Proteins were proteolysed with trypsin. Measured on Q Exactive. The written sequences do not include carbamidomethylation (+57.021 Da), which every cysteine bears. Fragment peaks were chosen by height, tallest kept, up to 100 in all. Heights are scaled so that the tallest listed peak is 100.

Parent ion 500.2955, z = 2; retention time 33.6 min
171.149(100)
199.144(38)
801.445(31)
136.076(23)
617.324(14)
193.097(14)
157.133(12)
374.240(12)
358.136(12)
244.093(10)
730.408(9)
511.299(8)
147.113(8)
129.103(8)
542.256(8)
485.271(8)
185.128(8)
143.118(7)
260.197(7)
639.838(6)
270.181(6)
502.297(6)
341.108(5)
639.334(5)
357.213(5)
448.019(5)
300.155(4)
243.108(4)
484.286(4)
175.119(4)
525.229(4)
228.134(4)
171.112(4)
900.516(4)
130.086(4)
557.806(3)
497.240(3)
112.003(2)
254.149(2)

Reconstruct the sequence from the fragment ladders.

Charge 2+ and m/z 500.2955 put the neutral mass of the precursor at 998.576 Da.

With water plus a proton (19.018) as the starting point, the y ladder from the C-terminus reads:
y1 147.113: +128.095 = K
y2 260.197: +113.084 = L/I
y3 374.240: +114.043 = N
y4 502.297: +128.057 = Q
y5 617.324: +115.027 = D
y6 730.408: +113.084 = L/I
y7 801.445: +71.037 = A
y8 900.516: +99.071 = V
From: last y ion; to: whole peptide (MH+); difference: 99.07 = V

b ladder, read from the N-terminal end, beginning with a proton (1.007):
b2 199.144: +198.137 = perhaps V + V
b3 270.181: +71.037 = A

The spectrum is assigned to VVAIDQNLK, calculated mass 998.576 Da. The masses do not tell L from I, so that choice is not read from the ladders.

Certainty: firm
Marked peaks:
171.149 a2+
199.144 b2+
801.445 y7+
617.324 y5+
157.133 int. AI-CO
374.240 y3+
358.136 int. DQN
244.093 int. DQ
730.408 y6+
147.113 y1+
129.103 y1-H2O+
485.271 y4-NH3+
185.128 int. AI
143.118 int. VA-CO
260.197 y2+
270.181 b3+
502.297 y4+
357.213 y3-NH3+
300.155 int. AID
243.108 int. QN
484.286 y4-H2O+
228.134 int. NL
171.112 int. VA
900.516 y8+
130.086 y1-NH3+